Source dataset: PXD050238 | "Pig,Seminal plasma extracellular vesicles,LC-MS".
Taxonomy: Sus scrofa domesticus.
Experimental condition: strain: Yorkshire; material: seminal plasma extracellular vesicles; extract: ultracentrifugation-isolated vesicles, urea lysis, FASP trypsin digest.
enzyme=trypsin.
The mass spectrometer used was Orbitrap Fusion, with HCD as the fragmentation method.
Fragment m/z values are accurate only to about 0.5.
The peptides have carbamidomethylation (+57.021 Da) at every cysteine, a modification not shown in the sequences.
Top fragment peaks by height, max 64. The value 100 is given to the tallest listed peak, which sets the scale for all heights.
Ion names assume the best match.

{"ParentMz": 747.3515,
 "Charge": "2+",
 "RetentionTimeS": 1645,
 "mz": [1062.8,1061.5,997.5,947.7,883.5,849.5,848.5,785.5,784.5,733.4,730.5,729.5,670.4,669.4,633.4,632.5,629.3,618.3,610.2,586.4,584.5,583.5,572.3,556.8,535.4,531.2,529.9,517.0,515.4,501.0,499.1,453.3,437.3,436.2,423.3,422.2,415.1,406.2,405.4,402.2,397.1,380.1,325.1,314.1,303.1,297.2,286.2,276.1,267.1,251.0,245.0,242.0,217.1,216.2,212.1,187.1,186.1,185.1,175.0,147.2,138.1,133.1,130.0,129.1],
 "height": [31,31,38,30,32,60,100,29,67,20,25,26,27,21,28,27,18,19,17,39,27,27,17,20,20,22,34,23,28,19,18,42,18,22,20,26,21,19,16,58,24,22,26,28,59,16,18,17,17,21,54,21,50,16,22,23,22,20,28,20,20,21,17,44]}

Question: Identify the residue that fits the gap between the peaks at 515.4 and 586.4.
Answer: The spacing comes out at 71.0. That corresponds to alanine (A), residue mass 71.0.

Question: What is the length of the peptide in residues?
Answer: Number of residues: 13.

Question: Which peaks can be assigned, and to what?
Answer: 175.0 (y1 +R), 303.1 (y2 +Q), 402.2 (y3 +V), 515.4 (y4 +L), 586.4 (y5 +A), 733.4 (y6 +M[Oxidation]), 848.5 (y7 +D), 1061.5 (y9 +NV), 531.2 (y9^2+), 245.0 (b2 +DE), 314.1 (b3-H2O), 415.1 (b4-H2O), 629.3 (b6-NH3), 217.1 (a2), 849.5 (y7 M+1)

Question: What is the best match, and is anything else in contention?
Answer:
1) DESTNVDM[Oxidation]ALVQR 99%